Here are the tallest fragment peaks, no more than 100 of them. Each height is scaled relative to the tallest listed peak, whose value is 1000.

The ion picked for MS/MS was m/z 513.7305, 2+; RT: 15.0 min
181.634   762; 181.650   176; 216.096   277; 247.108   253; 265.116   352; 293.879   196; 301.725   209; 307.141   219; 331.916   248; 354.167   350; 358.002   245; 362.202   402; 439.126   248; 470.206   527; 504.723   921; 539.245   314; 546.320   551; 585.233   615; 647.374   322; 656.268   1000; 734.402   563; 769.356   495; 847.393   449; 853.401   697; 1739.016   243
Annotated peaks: 307.141 [y2 +C(cam)K], 470.206 [y3 +Y], 585.233 [y4 +D], 656.268 [y5 +A], 769.356 [y6 +L], 354.167 [b3-NH3], 539.245 [b5-H2O], 504.723 [parent-H2O^2], 439.126 [int DYC(cam)]
Rank 1: QELADYC(cam)K, probability 99%
Modified residues: carbamidomethylation on C7; Chemical formula: C43H67N11O16S; Monoisotopic mass: 1025.4488 Da; Precursor mass error: -2.3 ppm; Explained intensity: 44%; Cleavages seen: 5 of 7; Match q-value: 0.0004; Protein's organism: Saccharomyces cerevisiae; Observed mass: 1025.446 Da
Further peaks fit a co-eluting peptide: EYSTAITGGK (2+), giving 362.202 [y4], 546.320 [y6], 647.374 [y7], 734.402 [y8]

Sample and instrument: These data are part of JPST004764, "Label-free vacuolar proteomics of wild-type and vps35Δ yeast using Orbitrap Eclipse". Species: Saccharomyces cerevisiae. Conditions of this sample: strain: BY4741; material: isolated vacuoles; genotype: vps35 deletion; time: stationary phase. The proteins were cleaved with trypsin. Instrument: Orbitrap Eclipse, HCD.